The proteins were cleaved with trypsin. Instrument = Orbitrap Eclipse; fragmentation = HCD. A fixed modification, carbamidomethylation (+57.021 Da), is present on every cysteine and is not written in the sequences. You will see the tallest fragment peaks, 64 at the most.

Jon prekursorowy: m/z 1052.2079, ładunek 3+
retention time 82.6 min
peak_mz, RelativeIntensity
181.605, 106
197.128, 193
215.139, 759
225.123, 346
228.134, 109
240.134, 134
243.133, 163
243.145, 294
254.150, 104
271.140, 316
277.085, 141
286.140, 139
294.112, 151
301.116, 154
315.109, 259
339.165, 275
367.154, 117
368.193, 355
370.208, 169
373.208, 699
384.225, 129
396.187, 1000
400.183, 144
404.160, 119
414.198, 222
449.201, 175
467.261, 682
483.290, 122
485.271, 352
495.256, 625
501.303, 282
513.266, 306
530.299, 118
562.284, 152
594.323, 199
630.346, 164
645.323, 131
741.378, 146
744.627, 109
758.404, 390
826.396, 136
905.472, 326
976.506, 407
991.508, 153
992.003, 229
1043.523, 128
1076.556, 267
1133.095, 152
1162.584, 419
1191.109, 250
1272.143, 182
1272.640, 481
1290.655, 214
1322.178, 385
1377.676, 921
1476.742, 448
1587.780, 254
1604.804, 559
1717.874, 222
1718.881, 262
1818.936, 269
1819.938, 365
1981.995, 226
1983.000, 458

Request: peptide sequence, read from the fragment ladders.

From precursor m/z 1052.2079 and charge 3+, the neutral mass comes to 3153.602 Da.

y ions in order from the C-terminus, measured from water plus a proton (19.018):
y? 373.208: +354.190 = a gap that this step does not resolve
y? 501.303: +128.095 = K
y? 630.346: +129.043 = E
y? 758.404: +128.058 = Q
y? 905.472: +147.068 = F
y? 976.506: +71.034 = A
y? 1162.584: +186.078 = W
y? 1290.655: +128.071 = Q
y? 1377.676: +87.021 = S
y? 1476.742: +99.066 = V
y? 1604.804: +128.062 = Q
y? 1717.874: +113.070 = L/I
y? 1818.936: +101.062 = T
y? 1981.995: +163.059 = Y
From the last y ion to the intact peptide (MH+): 1172.61 = a gap that this step does not resolve

b fragments, read from the N-terminus, starting with one proton (1.007):
b2 243.133: +242.126 = possibly E + L/I, or K + N
b? 414.198: +171.065 = possibly G + N
b? 513.266: +99.068 = V

Joining the ladders at b 513.266 and y 1981.995: 660.36 = a gap that this step does not resolve

Reading, N- to C-terminus: [gap 242.126][gap 171.065]V[gap 660.36]YTLQVSQWAFQEK[gap 354.190] (unresolved stretches are given as masses). Any L could be I.

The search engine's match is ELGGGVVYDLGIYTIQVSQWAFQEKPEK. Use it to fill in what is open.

EL weighs 242.127, for the gap of 242.126.
GGG weighs 171.064, for the gap of 171.065.
VYDLGI weighs 660.348, for the gap of 660.36.
PEK weighs 354.190, for the gap of 354.190.
Whole peptide: calculated 3153.602 Da, measured 3153.602.

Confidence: high
Explained peaks: [(215.139, "a2"), (225.123, "b2-H2O"), (228.134, "internal QV"), (243.133, "b2"), (271.140, "internal GGGV"), (286.140, "internal DLG"), (339.165, "b4-H2O"), (373.208, "y3"), (396.187, "b5-H2O"), (414.198, "b5"), (449.201, "internal YDLG"), (483.290, "y4-H2O"), (485.271, "a6"), (495.256, "b6-H2O"), (501.303, "y4"), (513.266, "b6"), (594.323, "b7-H2O"), (630.346, "y5"), (741.378, "y6-NH3"), (758.404, "y6"), (905.472, "y7"), (976.506, "y8"), (991.508, "y16++"), (992.003, "y16++ M+1"), (1076.556, "y18++"), (1133.095, "y19++"), (1162.584, "y9"), (1272.143, "y21++"), (1272.640, "y10-H2O"), (1290.655, "y10"), (1377.676, "y11"), (1476.742, "y12"), (1587.780, "y13-NH3"), (1604.804, "y13"), (1717.874, "y14"), (1718.881, "y14 M+1"), (1818.936, "y15"), (1819.938, "y15 M+1"), (1981.995, "y16"), (1983.000, "y16 M+1")]